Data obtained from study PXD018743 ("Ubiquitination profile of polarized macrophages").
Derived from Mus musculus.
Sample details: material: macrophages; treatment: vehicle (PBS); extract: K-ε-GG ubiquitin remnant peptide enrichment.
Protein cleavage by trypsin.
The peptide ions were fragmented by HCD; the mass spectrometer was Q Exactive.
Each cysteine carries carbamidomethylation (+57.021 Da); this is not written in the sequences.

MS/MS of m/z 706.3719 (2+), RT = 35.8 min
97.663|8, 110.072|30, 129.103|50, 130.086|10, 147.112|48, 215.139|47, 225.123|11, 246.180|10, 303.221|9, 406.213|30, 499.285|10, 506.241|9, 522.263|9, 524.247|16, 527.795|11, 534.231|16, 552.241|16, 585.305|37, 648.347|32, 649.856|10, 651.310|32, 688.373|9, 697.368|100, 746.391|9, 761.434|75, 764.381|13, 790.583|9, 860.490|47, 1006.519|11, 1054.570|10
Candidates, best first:
#1 ELDGHVLK(gg)CVK: firm, 99%
Mods: a diglycine remnant of ubiquitin on K8
Theoretical neutral mass: 1410.7289 Da
Intensity explained: 92%
Bonds covered: 9 of 10
Precursor neutral mass: 1410.729 Da
Order taken from the database: E1-L2
Labelled peaks: 110.07 imm(H) | 129.10 y1-H2O | 130.09 y1-NH3 | 147.11 y1 | 215.14 a2 | 225.12 b2-H2O | 246.18 y2 | 406.21 y3 | 499.29 y7²⁺ | 524.25 a5 | 527.80 y8²⁺ | 534.23 b5-H2O | 552.24 b5 | 585.31 y9²⁺ | 648.35 y4 | 651.31 b6 | 697.37 prec-H2O²⁺ | 746.39 b7-H2O | 761.43 y5 | 764.38 b7 | 860.49 y6 | 1006.52 b8 | 1054.57 y8